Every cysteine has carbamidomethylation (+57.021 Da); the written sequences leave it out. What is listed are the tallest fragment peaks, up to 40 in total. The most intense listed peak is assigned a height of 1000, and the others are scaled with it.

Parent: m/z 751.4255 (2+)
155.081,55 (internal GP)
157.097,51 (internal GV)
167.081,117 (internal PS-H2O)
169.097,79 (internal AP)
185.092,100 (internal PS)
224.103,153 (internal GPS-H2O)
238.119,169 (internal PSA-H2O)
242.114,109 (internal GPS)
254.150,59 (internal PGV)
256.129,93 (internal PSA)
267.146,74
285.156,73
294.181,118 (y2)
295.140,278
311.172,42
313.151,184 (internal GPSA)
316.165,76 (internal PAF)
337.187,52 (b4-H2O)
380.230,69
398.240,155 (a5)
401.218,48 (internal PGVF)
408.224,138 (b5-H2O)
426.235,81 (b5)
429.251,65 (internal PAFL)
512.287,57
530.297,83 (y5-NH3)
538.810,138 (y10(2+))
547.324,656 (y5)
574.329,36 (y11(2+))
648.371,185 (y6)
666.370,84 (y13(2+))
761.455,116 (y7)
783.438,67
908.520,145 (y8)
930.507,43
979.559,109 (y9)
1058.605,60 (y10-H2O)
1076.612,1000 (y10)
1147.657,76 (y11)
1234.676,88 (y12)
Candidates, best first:
#1 IGPSAPAFLTPGVFK	0.99
Modified residues: none
Elemental formula: C73H112N16O18
Theoretical neutral mass: 1500.8341 Da
Error: +1.6 ppm
Cleavages seen: 10 of 14
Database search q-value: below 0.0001
Protein's organism: Entamoeba histolytica
Order not shown by the fragments: I1-G2, P11-V13, F14-K15

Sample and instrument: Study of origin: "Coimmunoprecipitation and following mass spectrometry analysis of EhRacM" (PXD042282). The sample under study is from Entamoeba histolytica HM-1:IMSS. Sample details: strain: HM-1:IMSS; material: trophozoites; genotype: empty vector (pEhEx-HA mock); treatment: DSP crosslinking; medium: BIS medium; extract: anti-HA co-immunoprecipitation eluate. Digestion protease: trypsin. The mass spectrometer used for acquisition was Orbitrap Fusion Lumos.